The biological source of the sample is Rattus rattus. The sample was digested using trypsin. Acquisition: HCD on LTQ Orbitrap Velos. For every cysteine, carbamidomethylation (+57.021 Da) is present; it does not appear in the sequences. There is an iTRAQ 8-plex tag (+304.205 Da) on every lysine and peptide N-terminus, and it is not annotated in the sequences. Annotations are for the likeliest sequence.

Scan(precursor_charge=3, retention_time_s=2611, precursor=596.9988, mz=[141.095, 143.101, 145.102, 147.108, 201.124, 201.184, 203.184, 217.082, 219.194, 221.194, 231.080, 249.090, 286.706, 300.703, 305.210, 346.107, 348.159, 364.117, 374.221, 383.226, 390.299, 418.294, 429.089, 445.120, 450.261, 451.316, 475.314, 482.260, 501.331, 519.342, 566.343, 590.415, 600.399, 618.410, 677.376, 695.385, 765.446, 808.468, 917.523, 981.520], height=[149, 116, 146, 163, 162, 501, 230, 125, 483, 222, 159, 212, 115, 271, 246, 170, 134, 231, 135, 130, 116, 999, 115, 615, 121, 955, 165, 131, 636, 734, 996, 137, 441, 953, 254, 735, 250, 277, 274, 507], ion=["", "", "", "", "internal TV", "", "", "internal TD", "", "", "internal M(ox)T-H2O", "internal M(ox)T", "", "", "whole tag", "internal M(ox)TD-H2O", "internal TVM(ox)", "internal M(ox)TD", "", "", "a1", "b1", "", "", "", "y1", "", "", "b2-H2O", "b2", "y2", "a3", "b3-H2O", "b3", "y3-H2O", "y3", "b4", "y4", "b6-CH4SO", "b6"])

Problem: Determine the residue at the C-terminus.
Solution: K, that is, lysine.

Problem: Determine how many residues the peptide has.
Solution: It contains 10 residues.

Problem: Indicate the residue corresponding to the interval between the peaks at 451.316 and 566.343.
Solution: The residue mass of aspartate (D) is 115.027, which matches the gap of 115.027.

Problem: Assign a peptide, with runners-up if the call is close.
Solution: LTVM(ox)TDLEDK [high, 99%]

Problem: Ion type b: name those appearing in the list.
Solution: b1, b2, b3, b4 and b6.

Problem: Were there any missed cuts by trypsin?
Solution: No site was missed.

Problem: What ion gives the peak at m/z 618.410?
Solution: m/z 618.410 is labelled b3, which refers to the first 3 residues (LTV), charge 1+.